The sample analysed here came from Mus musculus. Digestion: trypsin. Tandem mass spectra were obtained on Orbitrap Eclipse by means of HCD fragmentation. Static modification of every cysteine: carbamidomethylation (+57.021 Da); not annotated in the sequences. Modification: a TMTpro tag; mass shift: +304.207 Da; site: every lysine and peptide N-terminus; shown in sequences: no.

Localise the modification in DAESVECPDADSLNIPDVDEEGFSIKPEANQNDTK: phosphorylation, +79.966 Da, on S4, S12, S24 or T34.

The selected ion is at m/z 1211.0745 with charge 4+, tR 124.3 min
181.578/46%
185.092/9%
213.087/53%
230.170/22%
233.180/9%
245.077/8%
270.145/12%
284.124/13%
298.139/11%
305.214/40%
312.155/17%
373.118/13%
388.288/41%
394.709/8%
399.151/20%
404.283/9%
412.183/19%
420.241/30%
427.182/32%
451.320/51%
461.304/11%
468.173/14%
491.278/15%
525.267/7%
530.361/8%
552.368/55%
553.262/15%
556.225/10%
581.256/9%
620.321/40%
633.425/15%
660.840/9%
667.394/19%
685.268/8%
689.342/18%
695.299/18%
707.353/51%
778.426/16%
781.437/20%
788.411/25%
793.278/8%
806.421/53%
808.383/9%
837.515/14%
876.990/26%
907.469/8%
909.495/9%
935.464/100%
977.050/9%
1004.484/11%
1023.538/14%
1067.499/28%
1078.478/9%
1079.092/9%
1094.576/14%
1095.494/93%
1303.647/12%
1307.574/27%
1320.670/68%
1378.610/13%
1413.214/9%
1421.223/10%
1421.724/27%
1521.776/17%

Localized to S12: DAESVECPDADS[Phospho]LNIPDVDEEGFSIKPEANQNDTK. Take b5+ at 806.421, b6+ at 935.464 and b7+ at 1095.494: this evidence fits S12 and not S4. y12++ at 977.050, y14++ at 1079.092 and y20++ at 1421.223 can be matched with the modification on S12, but not with it on S24. The ions y2+ at 552.368, y10++ at 876.990 and y9+ at 1320.670 fit S12 and not T34.

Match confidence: near certain, 99%
Identified fragments: 185.092 = internal PD-CO, 213.087 = internal PD, 245.077 = internal DE, 284.124 = internal PDA, 298.139 = internal PEA, 305.214 = cleaved tag, 312.155 = internal PDV, 373.118 = internal CPD, 399.151 = internal PDAD, 412.183 = internal PEAN, 420.241 = b1+, 427.182 = internal PDVD, 451.320 = y1+, 491.278 = b2+, 530.361 = internal KP, 552.368 = y2+, 556.225 = internal PDVDE, 620.321 = b3+, 633.425 = internal SIK, 660.840 = y9++, 667.394 = y3+, 685.268 = internal PDVDEE, 689.342 = b4-H2O+, 707.353 = b4+, 778.426 = a5+, 781.437 = y4+, 788.411 = b5-H2O+, 806.421 = b5+, 876.990 = y10++, 907.469 = a6+, 909.495 = y5+, 935.464 = b6+, 977.050 = y12++, 1023.538 = y6+, 1067.499 = a7+, 1079.092 = y14++, 1094.576 = y7+, 1095.494 = b7+, 1303.647 = y9-NH3+, 1307.574 = b9+, 1320.670 = y9+, 1378.610 = b10+, 1421.223 = y20++, 1421.724 = y20++ M+1